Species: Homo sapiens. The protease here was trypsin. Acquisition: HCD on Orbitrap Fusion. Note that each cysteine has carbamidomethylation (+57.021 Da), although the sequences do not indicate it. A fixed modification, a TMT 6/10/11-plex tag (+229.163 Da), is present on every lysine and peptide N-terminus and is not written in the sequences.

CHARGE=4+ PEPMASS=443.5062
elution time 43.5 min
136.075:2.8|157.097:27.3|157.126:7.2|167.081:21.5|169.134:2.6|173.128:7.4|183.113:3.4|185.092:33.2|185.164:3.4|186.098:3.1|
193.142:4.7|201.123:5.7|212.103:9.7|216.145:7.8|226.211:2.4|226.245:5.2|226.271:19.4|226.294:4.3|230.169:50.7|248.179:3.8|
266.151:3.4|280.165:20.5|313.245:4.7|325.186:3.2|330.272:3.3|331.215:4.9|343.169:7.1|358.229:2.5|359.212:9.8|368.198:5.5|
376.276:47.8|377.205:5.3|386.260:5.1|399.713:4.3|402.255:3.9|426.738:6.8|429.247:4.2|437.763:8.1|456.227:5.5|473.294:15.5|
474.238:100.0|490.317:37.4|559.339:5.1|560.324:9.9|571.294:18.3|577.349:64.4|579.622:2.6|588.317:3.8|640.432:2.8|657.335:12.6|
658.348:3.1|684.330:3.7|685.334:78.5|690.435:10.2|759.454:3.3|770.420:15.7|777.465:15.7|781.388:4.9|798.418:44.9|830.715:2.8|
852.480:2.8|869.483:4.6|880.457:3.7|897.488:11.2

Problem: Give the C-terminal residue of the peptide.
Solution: That is lysine (K).

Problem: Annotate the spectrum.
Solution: y1 (376.276), y2 (490.317), y3 (577.349), y4 (690.435), y5 (777.465), y6^2 (437.763), b1 (359.212), b2 (474.238), b3 (571.294), b4 (685.334), b5 (798.418), b6 (897.488), y2-NH3 (473.294), y3-H2O (559.339), y3-NH3 (560.324), y5-H2O (759.454), y6-NH3^2 (429.247), b2-H2O (456.227), b5-NH3 (781.388), b6-NH3 (880.457), a1 (331.215), a4 (657.335), a5 (770.420), PS-CO internal (157.097), PS-H2O internal (167.081), SI-CO internal (173.128), SI-H2O internal (183.113), PS internal (185.092), SI internal (201.123), PN internal (212.103), PNL internal (325.186), intact tag (230.169)

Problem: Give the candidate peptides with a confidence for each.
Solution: EDPNLVPSISNK (99%)